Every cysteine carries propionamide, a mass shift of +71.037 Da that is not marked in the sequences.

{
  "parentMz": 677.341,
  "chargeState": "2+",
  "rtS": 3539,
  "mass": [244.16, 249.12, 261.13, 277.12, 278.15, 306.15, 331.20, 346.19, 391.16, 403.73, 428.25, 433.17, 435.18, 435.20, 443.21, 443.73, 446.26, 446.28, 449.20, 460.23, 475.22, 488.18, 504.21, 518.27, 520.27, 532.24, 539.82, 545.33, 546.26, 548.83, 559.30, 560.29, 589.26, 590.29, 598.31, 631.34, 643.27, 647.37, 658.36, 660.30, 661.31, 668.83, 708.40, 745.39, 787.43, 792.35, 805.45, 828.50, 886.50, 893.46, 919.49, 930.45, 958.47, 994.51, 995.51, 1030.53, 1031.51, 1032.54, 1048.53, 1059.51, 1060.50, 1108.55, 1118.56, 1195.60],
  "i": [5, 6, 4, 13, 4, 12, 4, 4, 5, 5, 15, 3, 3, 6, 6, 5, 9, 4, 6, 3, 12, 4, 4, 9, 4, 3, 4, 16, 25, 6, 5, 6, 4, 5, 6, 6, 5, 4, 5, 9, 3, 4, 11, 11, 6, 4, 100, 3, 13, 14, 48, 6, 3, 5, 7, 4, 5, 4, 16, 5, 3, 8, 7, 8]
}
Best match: SAFENPYVDAIK - 0.99
PTMs: none; Chemical formula: C62H92N14O20; Theoretical neutral mass: 1352.6612 Da; Matched intensity: 61%; Bond coverage: 7 of 11; Protein's organism: Homo sapiens; Order not fixed by the main ion series: S1-A2, D9-K12
Fragment ions: 446.26 (y4); 545.33 (y5); 708.40 (y6); 805.45 (y7); 919.49 (y8); 1048.53 (y9); 1195.60 (y10); 598.31 (y10 2+); 306.15 (b3); 435.18 (b4); 428.25 (y4-H2O); 346.19 (y6-NH3 2+); 787.43 (y7-H2O); 1030.53 (y9-H2O); 1031.51 (y9-NH3); 278.15 (a3); 668.83 (prec-NH3 2+); 249.12 (int(FE-CO)); 261.13 (int(PY)); 277.12 (int(FE)); 391.16 (int(FEN)); 475.22 (int(PYVD)); 504.21 (int(ENPY)); 546.26 (int(PYVDA))

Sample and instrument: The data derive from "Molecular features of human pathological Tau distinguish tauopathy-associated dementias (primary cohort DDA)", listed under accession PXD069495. Taxon: Homo sapiens. Experimental condition: material: cerebral cortex; clinical group: Alzheimer disease; extract: sarkosyl-insoluble fraction. The proteins were cleaved with trypsin. MS used: timsTOF Pro.